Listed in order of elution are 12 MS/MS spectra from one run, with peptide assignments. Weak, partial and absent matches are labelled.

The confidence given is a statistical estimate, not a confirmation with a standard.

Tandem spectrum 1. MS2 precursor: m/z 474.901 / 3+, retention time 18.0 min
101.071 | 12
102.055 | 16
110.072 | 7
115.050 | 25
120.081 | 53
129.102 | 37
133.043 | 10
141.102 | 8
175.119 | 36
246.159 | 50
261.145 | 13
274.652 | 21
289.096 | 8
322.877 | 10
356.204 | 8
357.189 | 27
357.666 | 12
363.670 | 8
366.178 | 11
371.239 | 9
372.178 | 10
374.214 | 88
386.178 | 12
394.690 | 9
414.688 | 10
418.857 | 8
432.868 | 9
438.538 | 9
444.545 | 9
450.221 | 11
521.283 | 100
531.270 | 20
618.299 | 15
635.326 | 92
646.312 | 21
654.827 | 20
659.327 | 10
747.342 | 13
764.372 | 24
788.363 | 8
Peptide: KK(gg)C(cam)QENFQAR
Conf.: highly likely, 95%
Competing matches: n/a
Elemental formula: C58H95N21O19S | Theoretical neutral mass: 1421.6834 Da | Residues whose order the peaks leave open: K1-K2
Assignments:
imm. Q	101.07
imm. E	102.06
imm. F	120.08
imm. C(cam)	133.04
y(1)	175.12
y(2)	246.16
y(4)^2	261.15
int(C(cam)Q)	289.10
y(3)-H2O	356.20
y(3)-NH3	357.19
b(2)	371.24
y(3)	374.21
b(5)-NH3^2	386.18
b(5)^2	394.69
y(4)	521.28
b(3)	531.27
y(5)-NH3	618.30
y(5)	635.33
b(4)	659.33
y(6)-NH3	747.34
y(6)	764.37

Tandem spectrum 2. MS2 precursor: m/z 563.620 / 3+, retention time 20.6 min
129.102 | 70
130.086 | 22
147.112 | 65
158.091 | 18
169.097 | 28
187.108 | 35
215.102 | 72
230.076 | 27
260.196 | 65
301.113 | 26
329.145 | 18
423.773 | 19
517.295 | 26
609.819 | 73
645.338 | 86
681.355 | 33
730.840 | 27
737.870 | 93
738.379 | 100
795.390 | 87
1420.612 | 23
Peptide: VDNAASEK(gg)NKEELK
Conf.: about even, 55%
Competing matches: VDNAASEKNK(gg)EELK (about even, 45%)
Assignments (first sequence):
y(1)-H2O	129.10
y(1)-NH3	130.09
y(1)	147.11
a(2)	187.11
b(2)	215.10
int(DN)	230.08
y(2)	260.20
int(DNA)	301.11
b(3)	329.15
y(9)^2	609.82
y(10)^2	645.34
y(12)^2	737.87
y(13)^2	795.39

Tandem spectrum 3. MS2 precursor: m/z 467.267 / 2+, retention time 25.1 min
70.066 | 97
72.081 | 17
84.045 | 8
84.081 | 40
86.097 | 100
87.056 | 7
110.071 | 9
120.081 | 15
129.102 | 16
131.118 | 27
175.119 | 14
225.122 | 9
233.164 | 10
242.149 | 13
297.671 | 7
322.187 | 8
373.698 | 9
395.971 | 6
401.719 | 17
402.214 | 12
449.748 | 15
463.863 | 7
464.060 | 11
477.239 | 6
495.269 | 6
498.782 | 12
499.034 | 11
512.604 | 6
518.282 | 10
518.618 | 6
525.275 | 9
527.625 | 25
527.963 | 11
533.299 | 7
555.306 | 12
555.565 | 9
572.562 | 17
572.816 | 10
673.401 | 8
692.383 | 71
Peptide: LQGAK(gg)FR
Conf.: highly likely, 90%
Competing matches: n/a
Elemental formula: C41H68N14O11 | Theoretical neutral mass: 932.5192 Da | Residues whose order the peaks leave open: L1-Q2, G3-K5
Assignments:
imm. Q-NH3	84.05
imm. L/I	86.10
imm. F	120.08
y(1)	175.12
b(2)-NH3	225.12
b(2)	242.15
b(5)-H2O^2	297.67
y(2)	322.19
y(6)-NH3^2	402.21
y(5)	692.38

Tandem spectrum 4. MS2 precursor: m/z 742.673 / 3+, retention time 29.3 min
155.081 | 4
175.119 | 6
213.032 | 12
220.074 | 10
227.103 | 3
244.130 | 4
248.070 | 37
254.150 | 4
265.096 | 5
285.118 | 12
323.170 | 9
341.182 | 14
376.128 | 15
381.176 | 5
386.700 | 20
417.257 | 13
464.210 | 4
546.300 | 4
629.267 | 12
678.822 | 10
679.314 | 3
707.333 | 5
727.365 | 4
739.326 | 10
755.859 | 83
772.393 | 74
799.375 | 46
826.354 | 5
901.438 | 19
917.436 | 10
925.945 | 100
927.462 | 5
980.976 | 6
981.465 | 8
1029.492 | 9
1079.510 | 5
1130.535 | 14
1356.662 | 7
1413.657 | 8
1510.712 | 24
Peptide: SC(cam)QPGVSPGPETQEPEEK(gg)R
Conf.: almost certain, 99%
Competing matches: n/a
Elemental formula: C90H144N28O36S | Theoretical neutral mass: 2225.0019 Da | Residues whose order the peaks leave open: S1-C2, P4-V6, P10-E11, P15-E16
Assignments:
int(PG)	155.08
y(1)	175.12
a(2)	220.07
int(PE)	227.10
int(GVS)	244.13
b(2)	248.07
int(PGV)	254.15
int(PGVS)	341.18
b(3)	376.13
int(PGPE)	381.18
y(5)^2	386.70
y(2)	417.26
y(3)	546.30
b(6)	629.27
y(10)^2	678.82
y(11)^2	707.33
y(12)^2	755.86
y(5)	772.39
y(13)^2	799.38
y(6)	901.44
y(16)-NH3^2	917.44
y(16)^2	925.95
y(17)-H2O^2	980.98
y(17)-NH3^2	981.47
y(7)	1029.49
y(8)	1130.54
y(11)	1413.66
y(12)	1510.71

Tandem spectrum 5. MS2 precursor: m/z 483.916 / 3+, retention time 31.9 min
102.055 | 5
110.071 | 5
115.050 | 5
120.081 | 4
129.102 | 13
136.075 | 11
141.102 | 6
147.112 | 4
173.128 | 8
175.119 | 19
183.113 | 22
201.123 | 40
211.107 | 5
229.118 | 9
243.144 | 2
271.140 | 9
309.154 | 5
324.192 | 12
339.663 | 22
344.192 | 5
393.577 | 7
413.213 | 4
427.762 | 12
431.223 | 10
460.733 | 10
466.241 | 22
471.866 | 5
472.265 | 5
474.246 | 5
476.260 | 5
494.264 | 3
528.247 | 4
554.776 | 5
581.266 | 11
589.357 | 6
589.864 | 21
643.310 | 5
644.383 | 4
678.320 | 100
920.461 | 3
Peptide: EVLSTK(gg)PDYQR
Conf.: almost certain, 99%
Competing matches: n/a
Elemental formula: C62H100N18O22 | Theoretical neutral mass: 1448.7260 Da | Residues whose order the peaks leave open: E1-V2, S4-T5, Y9-Q10
Assignments:
a(1)	102.06
imm. Y	136.08
y(1)	175.12
a(2)	201.12
b(2)-H2O	211.11
b(2)	229.12
b(3)-H2O	324.19
y(5)^2	339.66
int(TK(gg))	344.19
int(STK(gg)-H2O)	413.21
int(STK(gg))	431.22
y(6)^2	460.73
y(3)	466.24
y(8)^2	554.78
y(4)	581.27
y(5)	678.32
y(6)	920.46

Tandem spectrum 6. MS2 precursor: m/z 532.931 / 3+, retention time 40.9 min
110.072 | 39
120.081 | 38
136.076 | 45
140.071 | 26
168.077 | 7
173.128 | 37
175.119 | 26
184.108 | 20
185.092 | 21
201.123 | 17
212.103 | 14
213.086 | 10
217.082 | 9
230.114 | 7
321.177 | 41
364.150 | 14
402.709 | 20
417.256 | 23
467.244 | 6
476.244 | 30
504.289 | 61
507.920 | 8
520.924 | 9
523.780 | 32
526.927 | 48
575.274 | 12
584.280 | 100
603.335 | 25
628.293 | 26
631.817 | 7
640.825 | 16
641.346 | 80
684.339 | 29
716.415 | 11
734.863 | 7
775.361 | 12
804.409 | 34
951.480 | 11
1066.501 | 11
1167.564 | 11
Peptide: QTSLTDFYHSK(gg)R
Conf.: almost certain, 99%
Competing matches: n/a
Elemental formula: C69H105N21O23 | Theoretical neutral mass: 1595.7692 Da | Residues whose order the peaks leave open: none
Assignments:
imm. H	110.07
imm. F	120.08
imm. Y	136.08
int(SL-CO)	173.13
y(1)	175.12
int(SL)	201.12
b(2)-H2O	212.10
b(2)-NH3	213.09
int(TD)	217.08
b(2)	230.11
y(4)^2	321.18
int(TDF)	364.15
y(5)^2	402.71
y(2)	417.26
y(6)^2	476.24
y(3)	504.29
prec-H2O^3	526.93
y(8)-H2O^2	575.27
y(8)^2	584.28
b(6)-H2O	628.29
y(9)-H2O^2	631.82
y(9)^2	640.83
y(4)	641.35
y(10)^2	684.34
y(11)^2	734.86
b(7)-H2O	775.36
y(5)	804.41
y(6)	951.48
y(7)	1066.50
y(8)	1167.56

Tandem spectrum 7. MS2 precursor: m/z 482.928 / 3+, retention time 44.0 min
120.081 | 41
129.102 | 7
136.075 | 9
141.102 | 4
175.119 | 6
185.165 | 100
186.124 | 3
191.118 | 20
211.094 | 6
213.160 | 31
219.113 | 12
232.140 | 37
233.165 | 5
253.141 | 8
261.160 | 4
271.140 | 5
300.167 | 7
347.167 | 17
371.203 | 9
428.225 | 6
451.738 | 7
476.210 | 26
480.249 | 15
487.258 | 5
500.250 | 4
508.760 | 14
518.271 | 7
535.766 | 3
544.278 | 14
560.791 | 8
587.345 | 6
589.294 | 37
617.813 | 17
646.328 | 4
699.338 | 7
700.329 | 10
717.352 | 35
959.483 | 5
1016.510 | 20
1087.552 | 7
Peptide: VIFAGK(gg)QLEDGR
Conf.: almost certain, 99%
Competing matches: n/a
Elemental formula: C63H103N19O20 | Theoretical neutral mass: 1445.7627 Da | Residues whose order the peaks leave open: V1-I2
Assignments:
imm. F	120.08
y(1)	175.12
a(2)	185.17
int(FA-CO)	191.12
b(2)	213.16
int(FA)	219.11
y(2)	232.14
int(IF-CO)	233.17
int(IF)	261.16
int(GK(gg))	300.17
y(3)	347.17
int(K(gg)Q)	371.20
int(GK(gg)Q)	428.23
y(4)	476.21
y(7)^2	480.25
y(8)-NH3^2	500.25
y(8)^2	508.76
int(FAGK(gg))	518.27
y(9)-NH3^2	535.77
y(9)^2	544.28
y(5)	589.29
y(10)^2	617.81
y(6)-H2O	699.34
y(6)-NH3	700.33
y(6)	717.35
y(7)	959.48
y(8)	1016.51
y(9)	1087.55

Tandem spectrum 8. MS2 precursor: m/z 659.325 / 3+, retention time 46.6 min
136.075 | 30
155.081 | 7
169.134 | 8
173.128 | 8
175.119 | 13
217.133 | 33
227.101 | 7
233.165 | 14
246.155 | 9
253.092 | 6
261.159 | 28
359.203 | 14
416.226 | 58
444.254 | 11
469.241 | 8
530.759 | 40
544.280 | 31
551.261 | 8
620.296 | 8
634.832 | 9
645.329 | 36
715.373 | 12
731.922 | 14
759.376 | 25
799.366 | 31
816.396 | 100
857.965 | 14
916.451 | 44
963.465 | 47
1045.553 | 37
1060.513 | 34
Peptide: VPEK(gg)GGFSPFGNTQGPSR
Conf.: almost certain, 99%
Competing matches: n/a
Elemental formula: C86H130N26O28 | Theoretical neutral mass: 1974.9548 Da | Residues whose order the peaks leave open: V1-S8, P16-S17
Assignments:
int(GP)	155.08
a(2)	169.13
y(1)	175.12
int(PE)	227.10
y(3)	359.20
y(4)	416.23
int(PEK(gg))	469.24
y(10)^2	530.76
y(5)	544.28
y(6)	645.33
y(7)	759.38
y(8)-NH3	799.37
y(8)	816.40
b(8)	916.45
y(9)	963.47
y(10)	1060.51

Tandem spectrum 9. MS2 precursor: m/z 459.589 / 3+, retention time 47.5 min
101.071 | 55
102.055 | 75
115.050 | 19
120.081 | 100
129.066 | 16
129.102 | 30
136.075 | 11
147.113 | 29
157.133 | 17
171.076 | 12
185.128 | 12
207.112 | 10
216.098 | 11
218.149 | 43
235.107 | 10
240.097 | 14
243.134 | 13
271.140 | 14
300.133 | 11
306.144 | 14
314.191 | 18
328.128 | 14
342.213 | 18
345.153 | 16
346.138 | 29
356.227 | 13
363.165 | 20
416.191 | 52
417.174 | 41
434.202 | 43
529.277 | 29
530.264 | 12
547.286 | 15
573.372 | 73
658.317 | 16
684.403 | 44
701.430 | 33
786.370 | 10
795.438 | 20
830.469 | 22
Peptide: QSFALEQLK(gg)AK
Conf.: almost certain, 99%
Competing matches: n/a
Elemental formula: C61H101N17O19 | Theoretical neutral mass: 1375.7460 Da | Residues whose order the peaks leave open: Q1-S2, L8-K9
Assignments:
a(1)	101.07
imm. E	102.06
imm. F	120.08
y(1)-H2O	129.10
y(1)	147.11
int(AL-CO)	157.13
int(AL)	185.13
int(SF-CO)	207.11
b(2)	216.10
y(2)	218.15
int(SF)	235.11
int(LE)	243.13
int(SFA)	306.14
b(3)-H2O	345.15
b(3)-NH3	346.14
int(LK(gg))	356.23
b(3)	363.17
b(4)-H2O	416.19
b(4)-NH3	417.17
b(4)	434.20
b(5)-H2O	529.28
b(5)-NH3	530.26
b(5)	547.29
y(4)	573.37
b(6)-H2O	658.32
y(5)-NH3	684.40
y(5)	701.43
b(7)-H2O	786.37
y(6)	830.47

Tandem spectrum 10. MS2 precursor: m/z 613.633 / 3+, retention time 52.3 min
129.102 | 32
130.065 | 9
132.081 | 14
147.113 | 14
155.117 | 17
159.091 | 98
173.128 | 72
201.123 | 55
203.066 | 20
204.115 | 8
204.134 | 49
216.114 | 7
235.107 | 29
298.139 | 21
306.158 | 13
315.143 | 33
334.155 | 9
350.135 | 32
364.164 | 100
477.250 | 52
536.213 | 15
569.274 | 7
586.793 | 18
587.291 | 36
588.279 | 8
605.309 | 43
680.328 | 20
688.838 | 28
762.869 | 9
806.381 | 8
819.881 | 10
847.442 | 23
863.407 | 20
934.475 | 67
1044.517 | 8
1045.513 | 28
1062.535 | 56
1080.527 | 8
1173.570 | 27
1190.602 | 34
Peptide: LSDFWQQSK(gg)QIC(cam)GK
Conf.: almost certain, 99%
Competing matches: n/a
Elemental formula: C80H123N23O25S | Theoretical neutral mass: 1837.8781 Da | Residues whose order the peaks leave open: D3-F4
Assignments:
y(1)-H2O	129.10
y(1)	147.11
imm. W	159.09
a(2)	173.13
b(2)	201.12
int(SD)	203.07
y(2)	204.13
b(3)-H2O	298.14
int(FW-CO)	306.16
int(WQ)	315.14
int(FW)	334.16
int(SDF)	350.14
y(3)	364.16
y(4)	477.25
int(SDFW)	536.21
y(9)-H2O^2	586.79
y(9)-NH3^2	587.29
y(5)-NH3	588.28
y(5)	605.31
y(10)-NH3^2	680.33
y(10)^2	688.84
y(12)^2	819.88
y(6)	847.44
y(13)^2	863.41
y(7)	934.48
y(8)-H2O	1044.52
y(8)-NH3	1045.51
y(8)	1062.54
y(9)-NH3	1173.57
y(9)	1190.60

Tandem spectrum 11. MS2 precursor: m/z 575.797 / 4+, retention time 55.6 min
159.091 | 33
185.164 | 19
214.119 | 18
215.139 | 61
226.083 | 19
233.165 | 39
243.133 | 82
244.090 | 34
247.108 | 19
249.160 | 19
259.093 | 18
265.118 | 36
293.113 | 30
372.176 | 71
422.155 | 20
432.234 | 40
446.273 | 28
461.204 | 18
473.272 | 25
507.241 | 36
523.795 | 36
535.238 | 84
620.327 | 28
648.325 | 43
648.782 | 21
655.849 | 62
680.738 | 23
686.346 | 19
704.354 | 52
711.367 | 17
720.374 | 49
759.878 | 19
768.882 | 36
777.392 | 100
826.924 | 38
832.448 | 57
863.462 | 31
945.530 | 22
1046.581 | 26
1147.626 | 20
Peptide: LEEYIVNEYTTLKEEGK(gg)K
Conf.: almost certain, 98%
Competing matches: n/a
Elemental formula: C102H162N24O36 | Theoretical neutral mass: 2299.1584 Da | Residues whose order the peaks leave open: L1-E2, G16-K18
Assignments:
int(VN)	214.12
a(2)	215.14
int(NE-H2O)	226.08
b(2)	243.13
int(NE)	244.09
int(YT-H2O)	247.11
int(EE)	259.09
int(YT)	265.12
int(EY)	293.11
b(3)	372.18
int(EEY)	422.16
y(3)	446.27
y(7)^2	473.27
a(4)	507.24
y(8)^2	523.80
b(4)	535.24
a(5)	620.33
b(5)	648.33
y(10)^2	655.85
y(5)-H2O	686.35
y(5)	704.35
y(11)-H2O^2	711.37
y(11)^2	720.37
y(12)-NH3^2	768.88
y(12)^2	777.39
y(13)^2	826.92
y(6)	832.45
y(7)	945.53
y(8)	1046.58
y(9)	1147.63

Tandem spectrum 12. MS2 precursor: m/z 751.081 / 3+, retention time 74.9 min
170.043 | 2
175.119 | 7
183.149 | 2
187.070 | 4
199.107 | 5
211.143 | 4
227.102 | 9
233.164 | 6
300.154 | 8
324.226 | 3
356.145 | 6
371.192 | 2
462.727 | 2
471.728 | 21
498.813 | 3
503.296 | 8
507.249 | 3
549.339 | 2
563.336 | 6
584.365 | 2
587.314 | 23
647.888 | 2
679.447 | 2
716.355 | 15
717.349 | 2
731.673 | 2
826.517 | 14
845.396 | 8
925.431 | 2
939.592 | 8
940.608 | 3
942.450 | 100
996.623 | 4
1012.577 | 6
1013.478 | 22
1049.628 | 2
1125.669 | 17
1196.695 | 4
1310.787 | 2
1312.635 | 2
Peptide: FLK(gg)PLLIGELAPEEPSLDR
Conf.: almost certain, 99%
Competing matches: n/a
Elemental formula: C103H167N25O31 | Theoretical neutral mass: 2250.2260 Da | Residues whose order the peaks leave open: F1-K3, P4-L6, P15-D18
Assignments:
y(1)	175.12
int(PL-CO)	183.15
int(GE)	187.07
int(PE-CO)	199.11
int(PL)	211.14
int(PE)	227.10
a(2)	233.16
int(IGE)	300.15
int(PLL)	324.23
int(PEE)	356.15
int(GELA)	371.19
y(8)-H2O^2	462.73
y(8)^2	471.73
b(8)^2	498.81
b(3)	503.30
y(9)^2	507.25
b(9)^2	563.34
y(5)	587.31
y(6)	716.36
b(6)	826.52
y(7)	845.40
y(8)-NH3	925.43
b(7)	939.59
y(8)	942.45
b(8)	996.62
y(9)	1013.48
b(9)	1125.67
y(12)	1312.64

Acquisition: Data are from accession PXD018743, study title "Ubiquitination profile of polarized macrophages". The sample analysed here came from Mus musculus. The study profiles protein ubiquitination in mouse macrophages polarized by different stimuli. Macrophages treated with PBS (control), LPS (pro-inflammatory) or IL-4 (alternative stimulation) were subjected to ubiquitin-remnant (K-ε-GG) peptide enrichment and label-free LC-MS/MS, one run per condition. Urea lysis, DTT reduction, iodoacetamide alkylation, trypsin digestion, C18 desalting, K-ε-GG antibody enrichment (PTMScan); nanoLC on 30 cm C18 column, Q Exactive Plus data-dependent top 10, positive mode. Sample conditions: material: macrophages; treatment: vehicle (PBS); extract: K-ε-GG ubiquitin remnant peptide enrichment. Protease for the digest: trypsin. Fragmentation by HCD.